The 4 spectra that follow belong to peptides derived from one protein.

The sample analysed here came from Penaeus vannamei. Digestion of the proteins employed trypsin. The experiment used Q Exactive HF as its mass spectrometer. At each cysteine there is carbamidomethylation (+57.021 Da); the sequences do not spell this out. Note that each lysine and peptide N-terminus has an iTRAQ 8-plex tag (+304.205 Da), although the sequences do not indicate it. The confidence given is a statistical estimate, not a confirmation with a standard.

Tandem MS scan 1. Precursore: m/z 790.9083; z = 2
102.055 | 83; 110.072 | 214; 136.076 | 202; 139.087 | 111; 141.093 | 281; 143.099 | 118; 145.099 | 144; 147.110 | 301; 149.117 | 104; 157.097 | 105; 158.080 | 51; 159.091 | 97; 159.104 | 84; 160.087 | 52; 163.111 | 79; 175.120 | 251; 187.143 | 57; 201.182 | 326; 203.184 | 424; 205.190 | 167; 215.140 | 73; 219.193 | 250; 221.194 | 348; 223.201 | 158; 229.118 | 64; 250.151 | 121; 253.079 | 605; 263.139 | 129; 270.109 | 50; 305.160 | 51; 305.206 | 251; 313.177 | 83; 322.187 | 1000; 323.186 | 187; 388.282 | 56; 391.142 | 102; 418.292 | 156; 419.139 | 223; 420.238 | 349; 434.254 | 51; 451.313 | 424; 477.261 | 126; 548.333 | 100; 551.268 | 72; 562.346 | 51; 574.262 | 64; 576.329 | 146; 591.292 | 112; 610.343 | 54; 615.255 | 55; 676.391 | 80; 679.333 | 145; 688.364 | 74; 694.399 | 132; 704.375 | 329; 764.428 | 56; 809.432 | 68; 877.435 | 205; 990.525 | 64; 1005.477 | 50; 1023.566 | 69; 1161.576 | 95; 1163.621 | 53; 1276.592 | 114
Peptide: DGVWDLPGDFR
Est. probability: 99%
Peak identities: 159.091 Imm-W, 175.120 y1, 270.109 internal-PGD, 305.160 y2-NH3, 322.187 y2, 420.238 b1, 477.261 b2, 548.333 a3, 574.262 y5-NH3, 576.329 b3, 591.292 y5, 704.375 y6, 877.435 b5, 990.525 b6, 1005.477 y8, 1161.576 y10

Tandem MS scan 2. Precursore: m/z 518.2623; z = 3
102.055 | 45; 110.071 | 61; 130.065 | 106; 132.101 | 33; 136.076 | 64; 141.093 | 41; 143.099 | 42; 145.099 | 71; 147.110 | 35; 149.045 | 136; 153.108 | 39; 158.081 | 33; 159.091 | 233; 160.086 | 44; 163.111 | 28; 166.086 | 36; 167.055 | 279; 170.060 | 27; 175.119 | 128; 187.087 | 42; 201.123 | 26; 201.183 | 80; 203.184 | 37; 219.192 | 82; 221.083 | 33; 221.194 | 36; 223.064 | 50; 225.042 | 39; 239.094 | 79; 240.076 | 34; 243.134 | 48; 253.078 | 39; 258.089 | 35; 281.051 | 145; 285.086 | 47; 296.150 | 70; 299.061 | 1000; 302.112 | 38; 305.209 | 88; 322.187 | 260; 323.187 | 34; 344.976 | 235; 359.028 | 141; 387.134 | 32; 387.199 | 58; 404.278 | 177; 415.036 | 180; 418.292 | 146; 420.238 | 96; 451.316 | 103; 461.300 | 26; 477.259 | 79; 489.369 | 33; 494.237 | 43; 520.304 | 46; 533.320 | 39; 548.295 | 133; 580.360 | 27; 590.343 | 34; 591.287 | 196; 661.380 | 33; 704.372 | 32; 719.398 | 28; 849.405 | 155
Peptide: DGAWDLPGDFR
Est. probability: 99%
Peak identities: 159.091 Imm-W, 175.119 y1, 296.150 y5 2+, 322.187 y2, 420.238 b1, 477.259 b2, 494.237 y4, 520.304 a3, 548.295 b3, 591.287 y5, 704.372 y6, 849.405 b5

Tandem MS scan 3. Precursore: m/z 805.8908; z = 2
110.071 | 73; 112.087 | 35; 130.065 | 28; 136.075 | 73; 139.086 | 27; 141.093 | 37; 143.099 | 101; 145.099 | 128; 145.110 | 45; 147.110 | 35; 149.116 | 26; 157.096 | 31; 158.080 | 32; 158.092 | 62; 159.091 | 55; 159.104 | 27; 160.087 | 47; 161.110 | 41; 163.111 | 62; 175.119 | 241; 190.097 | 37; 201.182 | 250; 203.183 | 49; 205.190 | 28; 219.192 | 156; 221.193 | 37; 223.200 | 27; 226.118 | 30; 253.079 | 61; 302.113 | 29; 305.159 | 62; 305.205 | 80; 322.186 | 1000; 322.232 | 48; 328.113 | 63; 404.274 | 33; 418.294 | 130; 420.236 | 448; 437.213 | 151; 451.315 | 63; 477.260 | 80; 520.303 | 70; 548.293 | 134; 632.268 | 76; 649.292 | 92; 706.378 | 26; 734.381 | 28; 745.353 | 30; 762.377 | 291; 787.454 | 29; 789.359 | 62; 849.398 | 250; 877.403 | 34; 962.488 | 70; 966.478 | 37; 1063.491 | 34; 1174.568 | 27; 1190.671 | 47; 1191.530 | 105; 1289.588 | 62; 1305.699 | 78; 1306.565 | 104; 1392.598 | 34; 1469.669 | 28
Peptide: DGAWDLPDDFR
Est. probability: 99%
Peak identities: 112.087 Imm-R-NH3, 158.092 y1-NH3, 159.091 Imm-W, 175.119 y1, 302.113 internal-WD, 305.159 y2-NH3, 322.186 y2, 328.113 internal-PDD, 420.236 b1, 437.213 y3, 477.260 b2, 520.303 a3, 548.293 b3, 632.268 y5-NH3, 649.292 y5, 706.378 a4, 734.381 b4, 745.353 y6-NH3, 762.377 y6, 849.398 b5, 877.403 y7, 962.488 b6, 1063.491 y8, 1174.568 b8, 1191.530 y10, 1289.588 b9

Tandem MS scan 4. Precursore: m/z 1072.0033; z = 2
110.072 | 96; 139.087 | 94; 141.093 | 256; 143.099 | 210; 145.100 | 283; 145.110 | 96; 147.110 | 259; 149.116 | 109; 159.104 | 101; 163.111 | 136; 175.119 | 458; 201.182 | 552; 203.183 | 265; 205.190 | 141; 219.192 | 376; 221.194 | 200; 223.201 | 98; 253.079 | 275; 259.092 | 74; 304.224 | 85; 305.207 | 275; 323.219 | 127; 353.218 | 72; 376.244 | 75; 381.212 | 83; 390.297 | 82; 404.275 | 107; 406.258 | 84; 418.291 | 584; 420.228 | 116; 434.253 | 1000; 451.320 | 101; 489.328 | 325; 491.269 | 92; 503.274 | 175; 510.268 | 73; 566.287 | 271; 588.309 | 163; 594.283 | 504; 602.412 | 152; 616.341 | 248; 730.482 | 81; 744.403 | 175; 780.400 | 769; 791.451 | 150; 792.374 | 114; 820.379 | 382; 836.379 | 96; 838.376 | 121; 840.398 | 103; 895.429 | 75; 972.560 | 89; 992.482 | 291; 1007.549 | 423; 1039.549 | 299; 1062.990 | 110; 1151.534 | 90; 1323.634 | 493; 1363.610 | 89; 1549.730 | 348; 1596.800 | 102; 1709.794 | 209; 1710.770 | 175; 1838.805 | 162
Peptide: ECPEPSFPDAQASFTR
Est. probability: 99%
Peak identities: 175.119 y1, 406.258 a1, 434.253 b1, 510.268 y4, 566.287 a2, 594.283 b2, 780.400 y7, 820.379 b4, 895.429 y8, 992.482 y9, 1151.534 b7, 1323.634 y12, 1363.610 b9, 1549.730 y14

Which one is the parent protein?
Putative fibrillin-1 (C7M84_010259, A0A423T4J2).